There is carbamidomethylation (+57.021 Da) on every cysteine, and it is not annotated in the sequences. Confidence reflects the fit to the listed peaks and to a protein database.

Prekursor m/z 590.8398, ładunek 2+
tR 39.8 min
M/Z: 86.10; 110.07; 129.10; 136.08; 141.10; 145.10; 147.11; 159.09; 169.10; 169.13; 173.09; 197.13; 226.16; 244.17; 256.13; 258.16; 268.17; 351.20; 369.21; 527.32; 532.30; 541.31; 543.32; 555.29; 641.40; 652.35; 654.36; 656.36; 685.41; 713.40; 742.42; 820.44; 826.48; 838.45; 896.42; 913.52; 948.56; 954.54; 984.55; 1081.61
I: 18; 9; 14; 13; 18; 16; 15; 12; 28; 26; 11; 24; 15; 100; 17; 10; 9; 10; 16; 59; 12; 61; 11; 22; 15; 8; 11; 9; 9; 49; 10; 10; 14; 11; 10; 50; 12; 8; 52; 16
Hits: {"VPASLWPSVPK": 0.99}
PTMs: none | Formula: C57H89N13O14 | Monoisotopic mass: 1179.6652 Da | Precursor error: -0.1 ppm | Backbone bonds with an ion: 9 of 10 | Neutral mass: 1179.665 Da | Specificity: one end was not made by the enzyme
What each peak is: 86.10 (immonium L/I), 129.10 (y1-H2O), 141.10 (PA-CO internal), 147.11 (y1), 159.09 (immonium W), 169.10 (PA internal), 169.13 (a2), 197.13 (b2), 226.16 (y2-H2O), 244.17 (y2), 256.13 (PAS internal), 268.17 (b3), 369.21 (PASL internal), 527.32 (y5), 532.30 (y10-H2O(2+)), 541.31 (y10(2+)), 555.29 (PASLW internal), 652.35 (PASLWP internal), 654.36 (b6), 713.40 (y6), 820.44 (b8-H2O), 826.48 (y7), 838.45 (b8), 913.52 (y8), 984.55 (y9), 1081.61 (y10)

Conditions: The sample was taken from Prevotella intermedia ATCC 25611 = DSM 20706. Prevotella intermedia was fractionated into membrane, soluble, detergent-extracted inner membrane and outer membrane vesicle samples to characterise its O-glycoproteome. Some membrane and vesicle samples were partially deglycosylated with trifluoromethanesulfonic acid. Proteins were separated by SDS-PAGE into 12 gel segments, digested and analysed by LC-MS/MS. Sample details: strain: ATCC 25611. Proteolysis: trypsin. Note that the instrument was Orbitrap Fusion Lumos.